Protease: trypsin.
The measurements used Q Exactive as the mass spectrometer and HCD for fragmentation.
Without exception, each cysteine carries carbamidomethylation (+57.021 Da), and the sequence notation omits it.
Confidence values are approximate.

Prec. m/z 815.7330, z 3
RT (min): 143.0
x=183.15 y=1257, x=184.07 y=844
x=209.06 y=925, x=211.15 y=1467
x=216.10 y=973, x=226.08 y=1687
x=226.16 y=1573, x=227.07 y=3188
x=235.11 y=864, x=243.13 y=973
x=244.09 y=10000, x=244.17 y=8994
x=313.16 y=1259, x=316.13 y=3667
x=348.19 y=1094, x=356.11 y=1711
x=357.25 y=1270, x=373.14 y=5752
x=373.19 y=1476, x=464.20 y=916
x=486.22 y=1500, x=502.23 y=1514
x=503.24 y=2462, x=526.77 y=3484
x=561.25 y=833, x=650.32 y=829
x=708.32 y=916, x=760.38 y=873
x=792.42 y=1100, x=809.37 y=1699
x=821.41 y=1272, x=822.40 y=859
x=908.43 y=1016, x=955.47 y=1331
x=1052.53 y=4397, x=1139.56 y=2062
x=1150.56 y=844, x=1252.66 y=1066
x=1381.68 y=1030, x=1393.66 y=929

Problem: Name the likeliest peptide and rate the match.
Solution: DQELFFFHELSPGSCFFLPK
Confidence: near certain, 99%
Not ruled out: -

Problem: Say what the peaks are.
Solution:
183.15  internal LP-CO
211.15  internal LP
216.10  a(2)
226.08  b(2)-H2O
226.16  y(2)-H2O
227.07  b(2)-NH3
243.13  internal EL
244.09  b(2)
244.17  y(2)
356.11  b(3)-NH3
357.25  y(3)
373.14  b(3)
486.22  b(4)
526.77  y(9)^2
809.37  b(14)-NH3^2
955.47  y(8)
1052.53  y(9)
1139.56  y(10)
1381.68  y(12)
1393.66  b(11)

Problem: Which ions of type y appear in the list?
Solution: y2, y3, y8, y9, y10 and y12.

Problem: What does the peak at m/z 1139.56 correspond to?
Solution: The annotation at m/z 1139.56 is y(10), which stands for the last 10 residues (SPGSCFFLPK), charge 1+.

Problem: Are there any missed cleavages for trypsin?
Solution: None were missed.